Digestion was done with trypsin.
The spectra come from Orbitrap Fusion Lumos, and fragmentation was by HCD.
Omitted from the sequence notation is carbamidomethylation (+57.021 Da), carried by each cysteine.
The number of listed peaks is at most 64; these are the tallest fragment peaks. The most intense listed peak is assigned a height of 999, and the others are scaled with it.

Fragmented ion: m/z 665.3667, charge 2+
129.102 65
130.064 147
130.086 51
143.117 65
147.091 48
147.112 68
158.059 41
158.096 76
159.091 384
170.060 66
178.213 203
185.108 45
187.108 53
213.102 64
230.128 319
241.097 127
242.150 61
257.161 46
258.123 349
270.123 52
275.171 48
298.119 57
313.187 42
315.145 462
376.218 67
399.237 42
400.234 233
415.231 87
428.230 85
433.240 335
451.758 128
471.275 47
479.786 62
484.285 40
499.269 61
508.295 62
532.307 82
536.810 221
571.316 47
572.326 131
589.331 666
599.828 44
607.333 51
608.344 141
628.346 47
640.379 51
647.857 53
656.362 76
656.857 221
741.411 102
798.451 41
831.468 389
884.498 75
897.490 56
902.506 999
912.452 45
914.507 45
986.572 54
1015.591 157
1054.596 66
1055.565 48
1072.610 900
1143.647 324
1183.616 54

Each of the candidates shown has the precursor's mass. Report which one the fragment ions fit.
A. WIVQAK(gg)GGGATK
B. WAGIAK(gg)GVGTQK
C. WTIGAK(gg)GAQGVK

The answer is B, WAGIAK(gg)GVGTQK. Matched b and y ions stand at 8 for A, 23 for B and 4 for C.

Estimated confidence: 99%
Peaks accounted for:
- 902.506: y(8)
- 1072.610: y(10)
- 589.331: y(6)
- 315.145: b(3)
- 831.468: y(7)
- 159.091: imm W
- 258.123: b(2)
- 433.240: y(4)
- 1143.647: y(11)
- 230.128: a(2)
- 400.234: a(4)
- 536.810: y(10)++
- 656.857: parent-NH3++
- 1015.591: y(9)
- 572.326: y(11)++
- 451.758: y(8)++
- 741.411: b(6)
- 415.231: y(4)-H2O
- 428.230: b(4)
- 532.307: y(5)
- 656.362: parent-H2O++
- 884.498: y(8)-H2O
- 147.112: y(1)
- 376.218: y(3)
- 1054.596: y(10)-H2O
- 129.102: y(1)-H2O
- 508.295: y(9)++
- 242.150: int. AGI
- 499.269: b(5)
- 897.490: b(8)
- 1183.616: b(11)
- 130.086: y(1)-NH3
- 275.171: y(2)
- 1055.565: b(10)
- 571.316: y(6)-H2O
- 471.275: a(5)
- 257.161: y(2)-H2O
- 399.237: int. K(gg)GV
- 313.187: int. AGIA
- 484.285: int. GIAK(gg)